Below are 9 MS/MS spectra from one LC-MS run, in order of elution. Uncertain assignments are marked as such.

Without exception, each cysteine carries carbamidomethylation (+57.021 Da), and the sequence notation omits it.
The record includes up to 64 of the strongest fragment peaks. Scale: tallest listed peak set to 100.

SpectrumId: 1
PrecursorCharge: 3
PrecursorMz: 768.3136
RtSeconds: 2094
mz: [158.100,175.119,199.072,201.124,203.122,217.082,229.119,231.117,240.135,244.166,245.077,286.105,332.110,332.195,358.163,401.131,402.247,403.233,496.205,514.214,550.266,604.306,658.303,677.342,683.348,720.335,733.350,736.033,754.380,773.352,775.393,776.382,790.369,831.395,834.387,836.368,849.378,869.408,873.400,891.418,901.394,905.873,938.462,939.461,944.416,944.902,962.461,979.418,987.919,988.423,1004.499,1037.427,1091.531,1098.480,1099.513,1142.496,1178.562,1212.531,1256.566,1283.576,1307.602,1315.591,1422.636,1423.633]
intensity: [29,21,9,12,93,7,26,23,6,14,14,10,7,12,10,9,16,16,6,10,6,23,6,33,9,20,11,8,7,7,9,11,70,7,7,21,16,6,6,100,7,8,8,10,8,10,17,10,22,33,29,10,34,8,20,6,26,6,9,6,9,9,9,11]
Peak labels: 332.195 y3 +GQK | 403.233 y4 +A | 720.335 y7 +GME | 849.378 y8 +E | 962.461 y9 +L | 1099.513 y10 +H | 550.266 y10++ | 1315.591 y12 +SE | 658.303 y12++ | 773.352 y14++ +TE | 231.117 b2 +MV | 836.368 y16-H3PO4++ | 944.416 y18-H3PO4++ | 987.919 y19-H3PO4++ | 203.122 a2 | 988.423 y19-H3PO4++ M+1
Hits: {"MVSSEGS(ph)TESEHLEGMEAGQK": 0.80, "MVSS(ph)EGSTESEHLEGMEAGQK": 0.10, "MVSSEGST(ph)ESEHLEGMEAGQK": 0.05}
The site of the modification is ambiguous.
Protein match: Liprin-alpha-2 (Ppfia2, Q8BSS9)
Measured neutral mass: 2301.919 Da
Another precursor seems to contribute: IDESSLTGESDQVR, charge 2, m/z 768.37; its peaks: 175.119 y1 | 229.119 b2 | 358.163 b3 | 402.247 y3 | 604.306 y5 | 733.350 y6 | 790.369 y7 | 891.418 y8 | 1004.499 y9 | 1091.531 y10 | 1178.562 y11 | 1422.636 y13

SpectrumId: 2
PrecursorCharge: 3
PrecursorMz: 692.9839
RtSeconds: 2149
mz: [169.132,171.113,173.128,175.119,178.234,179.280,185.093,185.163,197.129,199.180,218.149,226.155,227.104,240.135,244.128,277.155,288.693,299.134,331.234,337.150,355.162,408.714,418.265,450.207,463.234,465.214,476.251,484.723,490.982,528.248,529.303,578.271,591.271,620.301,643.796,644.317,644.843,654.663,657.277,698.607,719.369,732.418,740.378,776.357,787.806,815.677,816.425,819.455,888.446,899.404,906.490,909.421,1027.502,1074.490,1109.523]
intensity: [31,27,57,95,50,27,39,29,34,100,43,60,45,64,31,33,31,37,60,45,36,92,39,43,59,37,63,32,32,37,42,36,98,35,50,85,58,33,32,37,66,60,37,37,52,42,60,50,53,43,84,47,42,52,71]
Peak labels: 218.149 y2 +AK | 331.234 y3 +L | 418.265 y4 +S | 732.418 y7 +SNL | 819.455 y8 +S | 906.490 y9 +S | 529.303 b5 | 644.317 b6 +D | 899.404 b9-H3PO4 | 450.207 b9-H3PO4++
Hits: {"KSAELDAS(ph)DSSSSSNLSLAK": 0.70, "KSAELDASDS(ph)SSSSNLSLAK": 0.10, "KSAELDASDSS(ph)SSSNLSLAK": 0.05}
The site of the modification is ambiguous.
Protein match: MAP/microtubule affinity-regulating kinase 3 (Mark3, Q03141)
Measured neutral mass: 2075.930 Da

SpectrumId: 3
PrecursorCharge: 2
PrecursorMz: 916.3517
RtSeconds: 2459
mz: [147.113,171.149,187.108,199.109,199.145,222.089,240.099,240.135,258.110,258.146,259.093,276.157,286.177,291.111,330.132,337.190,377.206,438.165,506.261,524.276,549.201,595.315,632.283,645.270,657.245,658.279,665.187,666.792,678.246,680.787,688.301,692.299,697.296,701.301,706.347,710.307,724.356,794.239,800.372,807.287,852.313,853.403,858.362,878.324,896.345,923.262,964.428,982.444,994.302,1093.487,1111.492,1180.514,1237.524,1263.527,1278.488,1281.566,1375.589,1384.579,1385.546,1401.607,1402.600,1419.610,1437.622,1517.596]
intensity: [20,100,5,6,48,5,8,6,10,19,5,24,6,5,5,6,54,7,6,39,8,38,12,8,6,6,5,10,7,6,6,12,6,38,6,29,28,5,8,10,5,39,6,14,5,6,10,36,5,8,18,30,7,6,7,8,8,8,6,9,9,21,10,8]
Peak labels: 147.113 y1 +K | 276.157 y2 +E | 377.206 y3 +T | 524.276 y4 +F | 595.315 y5 +A | 724.356 y6 +E | 853.403 y7 +E | 982.444 y8 +E | 1111.492 y9 +E | 1278.488 y10 +S(ph) | 199.145 b2 +VV | 286.177 b3 +S | 258.146 y2-H2O | 506.261 y4-H2O | 706.347 y6-H2O | 964.428 y8-H2O | 1093.487 y9-H2O | 1180.514 y10-H3PO4 | 1281.566 y11-H3PO4 | 171.149 a2 | 187.108 internal VS | 259.093 internal EE | 330.132 internal EEA
Hits: {"VVSS(ph)TS(ph)EEEEAFTEK": 0.80, "VVS(ph)STS(ph)EEEEAFTEK": 0.10}
The site of the modification is ambiguous.
Protein match: Oxidation resistance protein 1 (Oxr1, Q4KMM3)
Measured neutral mass: 1830.689 Da

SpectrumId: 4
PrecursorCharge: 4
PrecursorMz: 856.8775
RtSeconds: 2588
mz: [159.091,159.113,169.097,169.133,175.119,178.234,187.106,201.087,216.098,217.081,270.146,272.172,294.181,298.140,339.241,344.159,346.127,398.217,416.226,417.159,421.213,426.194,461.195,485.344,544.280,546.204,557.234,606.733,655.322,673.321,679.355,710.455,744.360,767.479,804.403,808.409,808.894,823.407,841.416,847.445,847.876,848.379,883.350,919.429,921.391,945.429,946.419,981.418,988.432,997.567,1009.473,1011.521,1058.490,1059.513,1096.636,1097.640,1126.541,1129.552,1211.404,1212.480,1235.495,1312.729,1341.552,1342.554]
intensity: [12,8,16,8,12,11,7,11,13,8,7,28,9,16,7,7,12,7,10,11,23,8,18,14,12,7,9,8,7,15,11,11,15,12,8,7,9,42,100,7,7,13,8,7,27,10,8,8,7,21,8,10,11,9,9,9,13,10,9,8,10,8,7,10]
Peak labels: 175.119 y1 +R | 272.172 y2 +P | 416.226 y4 +GS | 544.280 y5 +Q | 673.321 y6 +E | 744.360 y7 +A | 841.416 y8 +P | 421.213 y8++ | 1011.521 y10 +GL | 187.106 b2 +VS | 988.432 b9 | 398.217 y4-H2O | 655.322 y6-H2O | 823.407 y8-H2O | 1009.473 y19-NH3++ | 169.097 b2-H2O | 298.140 b3-H2O | 159.113 a2 | 201.087 internal EA | 216.098 internal SQ | 217.081 internal SE | 346.127 internal SEE | 417.159 internal SEEA | 159.091 imm(W)
Hits: {"VSEEAESQQWDTSKGDQVS(ph)QNGLPAEQGSPR": 0.25, "VSEEAESQQWDTS(ph)KGDQVSQNGLPAEQGSPR": 0.25, "VSEEAESQQWDT(ph)SKGDQVSQNGLPAEQGSPR": 0.15, "VSEEAES(ph)QQWDTSKGDQVSQNGLPAEQGSPR": 0.15}
The site of the modification is ambiguous.
Protein match: Spectrin beta chain, non-erythrocytic 1 (Sptbn1, Q62261)
Measured neutral mass: 3423.481 Da

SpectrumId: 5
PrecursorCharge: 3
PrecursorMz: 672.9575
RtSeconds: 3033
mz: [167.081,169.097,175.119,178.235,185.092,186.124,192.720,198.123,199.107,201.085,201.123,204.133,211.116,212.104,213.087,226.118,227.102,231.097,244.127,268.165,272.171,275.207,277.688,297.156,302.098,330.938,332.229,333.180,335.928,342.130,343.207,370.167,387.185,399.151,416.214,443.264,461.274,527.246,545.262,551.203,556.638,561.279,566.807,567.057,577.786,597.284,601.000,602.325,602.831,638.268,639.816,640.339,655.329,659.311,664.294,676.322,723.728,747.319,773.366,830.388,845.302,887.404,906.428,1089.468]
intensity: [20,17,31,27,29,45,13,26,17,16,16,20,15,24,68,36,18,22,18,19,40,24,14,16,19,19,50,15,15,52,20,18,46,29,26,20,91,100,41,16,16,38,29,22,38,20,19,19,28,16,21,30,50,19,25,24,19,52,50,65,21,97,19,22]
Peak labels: 175.119 y1 +R | 272.171 y2 +P | 343.207 y3 +A | 561.279 y5 +SM | 676.322 y6 +D | 773.366 y7 +P | 387.185 y7++ | 830.388 y8 +G | 887.404 y9 +G | 577.786 y12++ +PGL | 211.116 b2-NH3 | 551.203 b5-H3PO4 | 664.294 b6-H3PO4 | 845.302 b7-H2O | 545.262 b11-H3PO4++ | 212.104 internal GGP | 268.165 internal PGL
Hits: {"ARSS(ph)S(ph)LTPGLGGPDSMAPR": 0.35, "ARS(ph)SS(ph)LTPGLGGPDSMAPR": 0.30, "ARS(ph)S(ph)SLTPGLGGPDSMAPR": 0.20, "ARS(ph)SSLT(ph)PGLGGPDSMAPR": 0.05}
The site of the modification is ambiguous.
Protein match: Protein shisa-7 (Shisa7, Q8C3Q5)
Measured neutral mass: 2015.851 Da

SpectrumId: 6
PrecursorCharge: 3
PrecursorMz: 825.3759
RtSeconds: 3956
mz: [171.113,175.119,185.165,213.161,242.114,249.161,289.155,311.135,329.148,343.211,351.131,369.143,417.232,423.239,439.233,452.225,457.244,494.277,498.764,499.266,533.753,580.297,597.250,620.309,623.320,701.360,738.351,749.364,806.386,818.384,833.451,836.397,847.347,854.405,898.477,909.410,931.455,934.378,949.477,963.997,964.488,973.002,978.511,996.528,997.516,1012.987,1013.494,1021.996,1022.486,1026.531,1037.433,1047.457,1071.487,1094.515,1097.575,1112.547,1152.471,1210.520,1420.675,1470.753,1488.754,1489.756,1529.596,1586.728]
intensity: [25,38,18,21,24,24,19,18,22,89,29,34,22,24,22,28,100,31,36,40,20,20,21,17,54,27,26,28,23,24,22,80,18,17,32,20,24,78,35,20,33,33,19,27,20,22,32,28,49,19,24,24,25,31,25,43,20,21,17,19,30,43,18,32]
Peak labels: 175.119 y1 +R | 343.211 y3 +PA | 597.250 y5 +SS(ph) | 847.347 y7 +SY | 934.378 y8 +S | 1047.457 y9 +I | 1210.520 y10 +Y | 1420.675 y12 +PI | 171.113 b2 +GL | 499.266 y5-H3PO4 | 749.364 y7-H3PO4 | 836.397 y8-H3PO4 | 949.477 y9-H3PO4 | 1112.547 y10-H3PO4 | 1586.728 y14-H3PO4 | 1021.996 y19-H3PO4++ | 1037.433 b10-NH3 | 242.114 internal PGS | 329.148 internal PGSS | 457.244 internal PGSSK
Hits: {"GLYPGSSKPS(ph)PIYISSYSS(ph)PAR": 0.60, "GLYPGSSKPS(ph)PIYISSYS(ph)SPAR": 0.20, "GLYPGS(ph)SKPSPIYISSYSS(ph)PAR": 0.05, "GLYPGSS(ph)KPSPIYISSYSS(ph)PAR": 0.05}
The site of the modification is ambiguous.
Protein match: Plakophilin-4 (Pkp4, Q68FH0)
Measured neutral mass: 2473.106 Da

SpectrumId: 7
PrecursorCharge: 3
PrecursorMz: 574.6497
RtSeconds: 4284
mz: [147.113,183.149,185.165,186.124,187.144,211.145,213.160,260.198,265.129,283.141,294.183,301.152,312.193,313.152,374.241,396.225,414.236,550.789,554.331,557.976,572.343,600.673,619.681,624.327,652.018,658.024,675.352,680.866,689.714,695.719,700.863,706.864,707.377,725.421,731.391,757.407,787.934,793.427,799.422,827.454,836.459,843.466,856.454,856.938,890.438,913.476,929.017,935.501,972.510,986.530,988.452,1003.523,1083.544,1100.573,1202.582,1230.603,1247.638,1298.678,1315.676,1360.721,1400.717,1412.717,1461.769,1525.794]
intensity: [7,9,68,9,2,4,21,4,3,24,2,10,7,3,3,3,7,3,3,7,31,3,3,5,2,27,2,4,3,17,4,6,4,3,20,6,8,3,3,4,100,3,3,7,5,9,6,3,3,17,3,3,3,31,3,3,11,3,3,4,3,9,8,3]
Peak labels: 313.152 y5++ | 1100.573 y9 | 550.789 y9++ | 1298.678 y11 +PT | 1412.717 y12 +N | 706.864 y12++ | 213.160 b2 +VI | 414.236 y4-H3PO4 | 1083.544 y9-NH3 | 725.421 b14-H3PO4++ | 185.165 a2
Hits: {"VIPNPTTVFKIT(ph)VGR": 0.85}
Formula: C76H129N20O23P
Monoisotopic mass: 1720.9277 Da
Protein match: TGF-beta-activated kinase 1 and MAP3K7-binding protein 3 (Tab3, Q571K4)
Measured neutral mass: 1720.927 Da
Order not fixed by the main ion series: V1-I2, P5-T6, T7-K10, I11-R15

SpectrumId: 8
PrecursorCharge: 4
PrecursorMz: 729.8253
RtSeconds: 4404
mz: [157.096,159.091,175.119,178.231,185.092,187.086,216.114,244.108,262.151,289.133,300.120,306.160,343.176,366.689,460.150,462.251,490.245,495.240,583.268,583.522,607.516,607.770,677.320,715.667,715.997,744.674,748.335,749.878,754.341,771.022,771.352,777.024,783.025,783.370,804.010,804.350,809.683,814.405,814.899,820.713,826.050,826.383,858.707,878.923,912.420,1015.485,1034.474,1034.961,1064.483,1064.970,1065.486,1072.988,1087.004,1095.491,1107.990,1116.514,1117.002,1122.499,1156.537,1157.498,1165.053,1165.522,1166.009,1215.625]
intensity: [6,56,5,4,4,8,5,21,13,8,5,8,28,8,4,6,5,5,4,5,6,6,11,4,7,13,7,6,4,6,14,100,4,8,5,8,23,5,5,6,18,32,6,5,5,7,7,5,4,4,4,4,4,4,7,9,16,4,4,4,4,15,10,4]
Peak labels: 175.119 y1 +R | 262.151 y2 +S | 366.689 y6++ | 495.240 y8++ +QE | 809.683 y20+++ | 858.707 y21+++ +F | 157.096 b2 +VG | 343.176 b3 +W | 490.245 b4 +F | 749.878 y13-H3PO4++ | 814.405 y14-H3PO4++ | 878.923 y15-H3PO4++ | 1015.485 y17-H3PO4++ | 1072.988 y18-H3PO4++ | 1116.514 y19-H3PO4++ | 771.352 b7-H2O | 462.251 a4 | 300.120 internal PSD | 460.150 internal PSDC | 159.091 imm(W)
Hits: {"VGWFPSDCLEEVANRS(ph)QEGRQESR": 0.98}
Formula: C118H183N38O45PS
Monoisotopic mass: 2915.2658 Da
Protein match: SH3 and multiple ankyrin repeat domains protein 1 (Shank1, D3YZU1)
Measured neutral mass: 2915.272 Da
Order not fixed by the main ion series: V1-G2, P5-S16, Q17-E18, G19-E22

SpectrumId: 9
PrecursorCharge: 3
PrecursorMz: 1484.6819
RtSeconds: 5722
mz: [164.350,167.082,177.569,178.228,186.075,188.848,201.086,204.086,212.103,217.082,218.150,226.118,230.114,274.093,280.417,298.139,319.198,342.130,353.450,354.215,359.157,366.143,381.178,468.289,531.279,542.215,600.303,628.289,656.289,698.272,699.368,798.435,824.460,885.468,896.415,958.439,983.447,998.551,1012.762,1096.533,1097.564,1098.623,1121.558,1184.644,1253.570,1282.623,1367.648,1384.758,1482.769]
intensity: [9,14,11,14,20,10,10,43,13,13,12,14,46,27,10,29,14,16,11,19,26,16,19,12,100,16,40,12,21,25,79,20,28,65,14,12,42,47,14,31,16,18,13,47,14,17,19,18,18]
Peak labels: 218.150 y2 +AK | 319.198 y3 +T | 531.279 y5 +PD | 698.272 y6 +S(ph) | 896.415 y8 +VV | 983.447 y9 +S | 1096.533 y10 +L | 1282.623 y12 +SV | 230.114 b2 +TQ | 359.157 b3 +E | 656.289 b6 +PAE | 1253.570 b11 | 600.303 y6-H3PO4 | 699.368 y7-H3PO4 | 798.435 y8-H3PO4 | 885.468 y9-H3PO4 | 998.551 y10-H3PO4 | 1184.644 y12-H3PO4 | 1384.758 y14-H3PO4 | 212.103 b2-H2O | 342.130 b3-NH3 | 201.086 internal AE | 217.082 internal TD | 226.118 internal PQ | 298.139 internal EPA | 354.215 internal PQK | 366.143 internal VVS(ph) | 542.215 internal PEDAE
Hits: {"TQEPAEPQKDELLGFTDQSFS(ph)PEDAESLSVLSVVS(ph)PDTAK": 0.65, "TQEPAEPQKDELLGFTDQS(ph)FSPEDAESLSVLSVVS(ph)PDTAK": 0.15, "TQEPAEPQKDELLGFT(ph)DQSFSPEDAESLSVLSVVS(ph)PDTAK": 0.05}
The site of the modification is ambiguous.
Protein match: Microtubule-associated protein 1A (Map1a, Q9QYR6)
Measured neutral mass: 4451.024 Da

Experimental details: Sample species: Mus musculus. Sample conditions: strain: C57; material: sensorimotor cortex homogenate; treatment: monomeric alpha-synuclein (control); time: 3 months post-injection; extract: phosphopeptide enrichment (PolyMAC). Digest: trypsin. MS2 spectra: HCD, acquired on Orbitrap Fusion Lumos.